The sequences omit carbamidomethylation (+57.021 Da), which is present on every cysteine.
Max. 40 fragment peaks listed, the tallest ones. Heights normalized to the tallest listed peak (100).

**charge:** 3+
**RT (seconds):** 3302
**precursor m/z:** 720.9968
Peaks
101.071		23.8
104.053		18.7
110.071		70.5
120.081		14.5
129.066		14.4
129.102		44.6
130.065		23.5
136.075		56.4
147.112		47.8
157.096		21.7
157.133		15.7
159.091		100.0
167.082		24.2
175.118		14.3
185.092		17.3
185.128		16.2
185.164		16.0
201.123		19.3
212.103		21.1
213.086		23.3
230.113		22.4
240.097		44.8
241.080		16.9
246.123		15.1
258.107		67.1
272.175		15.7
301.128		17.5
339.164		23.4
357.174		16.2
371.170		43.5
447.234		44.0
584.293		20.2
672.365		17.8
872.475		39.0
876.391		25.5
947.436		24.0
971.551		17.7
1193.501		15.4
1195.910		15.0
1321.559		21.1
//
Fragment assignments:
101.071 a1
104.053 imm. M
110.071 imm. H
129.102 y1-H2O
136.075 imm. Y
147.112 y1
157.096 internal-PS-CO
159.091 imm. W
167.082 internal-PS-H2O
185.092 internal-PS
230.113 a2
240.097 b2-H2O
241.080 b2-NH3
258.107 b2
301.128 internal-HY
339.164 b3-H2O
357.174 b3
371.170 internal-PSW
447.234 y3
584.293 y4
876.391 y6
947.436 y7
1321.559 y10
Ranked matches: {"QEVPSWLENMAYEHHYK": 0.99}
PTMs: none; Elemental formula: C98H137N25O29S; Monoisotopic mass: 2159.9735 Da; Error: -2.3 ppm; Matched intensity: 72%; Bonds covered: 8 of 16; Measured neutral mass: 2159.969 Da; Residues whose order the peaks leave open: Q1-E2, P4-L7, E8-M10, Y12-E13, H15-Y16

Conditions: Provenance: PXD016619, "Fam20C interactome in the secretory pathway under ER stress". Origin (species): Homo sapiens. Protease used: trypsin. Spectra were acquired by HCD fragmentation; the instrument was Q Exactive.